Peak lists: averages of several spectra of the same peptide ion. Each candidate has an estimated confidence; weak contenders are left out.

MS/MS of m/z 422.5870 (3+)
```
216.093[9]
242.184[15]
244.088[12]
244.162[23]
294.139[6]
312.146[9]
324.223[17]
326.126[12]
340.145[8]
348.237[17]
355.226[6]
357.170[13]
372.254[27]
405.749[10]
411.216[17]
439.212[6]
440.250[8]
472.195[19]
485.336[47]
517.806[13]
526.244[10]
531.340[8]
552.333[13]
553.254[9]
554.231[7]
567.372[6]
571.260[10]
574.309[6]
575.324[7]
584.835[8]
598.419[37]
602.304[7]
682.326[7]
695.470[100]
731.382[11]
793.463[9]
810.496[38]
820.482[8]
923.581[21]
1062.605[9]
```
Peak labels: 216.093 internal NE-CO; 242.184 internal LK; 244.088 internal NE; 244.162 y2; 324.223 internal PLL; 326.126 b3-NH3; 348.237 y6²⁺; 355.226 y3-NH3; 357.170 internal NEL; 372.254 y3; 405.749 y7²⁺; 439.212 b4-NH3; 472.195 internal NELD; 485.336 y4; 517.806 y9-H2O²⁺; 553.254 b5-H2O; 554.231 b5-NH3; 571.260 b5; 575.324 y10-NH3²⁺; 598.419 y5; 695.470 y6; 793.463 y7-NH3; 810.496 y7; 923.581 y8
Peptide: VNELDPLLKPK
Reliability: confident, 99%
Could also be: none in contention
Molecular formula: C58H100N14O17 | Calculated monoisotopic mass: 1264.7391 Da | Share of listed intensity explained: 77% | From protein: Phenylalanine/tyrosine ammonia-lyase (PAL1, Q8VXG7) | Residues: 324-334 | Order not shown by the fragments: V1-E3, P10-K11

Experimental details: The sample was sourced from Zea mays. Acquired with CID fragmentation.